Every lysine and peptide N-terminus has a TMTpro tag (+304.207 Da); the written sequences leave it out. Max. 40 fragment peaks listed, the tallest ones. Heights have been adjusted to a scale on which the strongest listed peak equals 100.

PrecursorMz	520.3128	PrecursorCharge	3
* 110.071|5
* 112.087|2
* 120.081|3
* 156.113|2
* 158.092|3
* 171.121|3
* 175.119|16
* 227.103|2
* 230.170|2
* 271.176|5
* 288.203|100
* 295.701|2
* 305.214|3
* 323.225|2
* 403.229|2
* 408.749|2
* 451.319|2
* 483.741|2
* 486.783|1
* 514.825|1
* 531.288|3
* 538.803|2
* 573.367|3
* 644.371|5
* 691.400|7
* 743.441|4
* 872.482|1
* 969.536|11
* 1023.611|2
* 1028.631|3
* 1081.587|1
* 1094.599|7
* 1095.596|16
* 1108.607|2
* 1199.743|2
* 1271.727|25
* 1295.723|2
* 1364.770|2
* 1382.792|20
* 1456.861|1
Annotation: none made
Proposed sequence: no peptide assigned
Neutral mass: 1557.917 Da

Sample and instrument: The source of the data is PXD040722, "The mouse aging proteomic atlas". Sample: Mus musculus. Sample details: strain: C57BL/6J; genotype: wild type; mixed in run: ages 6, 15, 24 and 30 months. Protease: trypsin. Source instrument: Orbitrap Fusion Lumos.